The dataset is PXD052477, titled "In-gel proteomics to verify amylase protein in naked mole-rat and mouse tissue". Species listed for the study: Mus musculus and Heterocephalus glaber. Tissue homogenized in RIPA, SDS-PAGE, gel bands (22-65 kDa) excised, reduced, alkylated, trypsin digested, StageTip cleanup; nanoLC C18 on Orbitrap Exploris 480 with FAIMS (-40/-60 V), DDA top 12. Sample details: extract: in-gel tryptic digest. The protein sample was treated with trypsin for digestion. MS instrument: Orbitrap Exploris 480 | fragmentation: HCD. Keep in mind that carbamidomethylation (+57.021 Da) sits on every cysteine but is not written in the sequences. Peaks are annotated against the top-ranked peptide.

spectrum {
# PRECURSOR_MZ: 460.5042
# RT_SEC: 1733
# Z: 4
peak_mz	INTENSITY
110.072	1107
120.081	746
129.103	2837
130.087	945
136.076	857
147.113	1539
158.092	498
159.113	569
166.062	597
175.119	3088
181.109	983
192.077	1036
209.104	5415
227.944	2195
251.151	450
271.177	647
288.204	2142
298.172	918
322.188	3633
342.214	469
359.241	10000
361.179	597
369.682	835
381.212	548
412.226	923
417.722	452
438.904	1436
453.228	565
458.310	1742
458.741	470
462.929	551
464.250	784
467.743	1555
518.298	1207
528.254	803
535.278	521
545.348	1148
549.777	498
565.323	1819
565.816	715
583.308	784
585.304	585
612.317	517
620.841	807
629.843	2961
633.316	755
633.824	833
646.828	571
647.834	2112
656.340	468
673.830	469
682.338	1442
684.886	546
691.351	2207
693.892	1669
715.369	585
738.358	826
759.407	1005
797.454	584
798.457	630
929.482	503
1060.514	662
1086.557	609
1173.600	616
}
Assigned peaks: immonium H = 110.07 | y_1-NH3 = 158.09 | y_1 = 175.12 | a_2 = 181.11 | b_2 = 209.10 | internal-HL = 251.15 | y_2-NH3 = 271.18 | y_2 = 288.20 | b_3 = 322.19 | y_3-NH3 = 342.21 | y_3 = 359.24 | b_4 = 453.23 | y_4 = 458.31 | y_12^3+ = 462.93 | y_10^2+ = 565.32 | b_10^2+ = 583.31 | y_11-H2O^2+ = 620.84 | y_11^2+ = 629.84 | b_11^2+ = 647.83 | y_12-H2O^2+ = 684.89 | b_12^2+ = 691.35 | y_12^2+ = 693.89 | y_13^2+ = 759.41
Leading candidate: AHLMKEGRLEESVALR
Posterior probability: 0.99
Alternatives: none found
Modifications: none; Formula: C78H135N25O24S; Cleavages seen: 11 of 15; Observed mass: 1837.988 Da; Order not shown by the fragments: A1-H2, G7-E10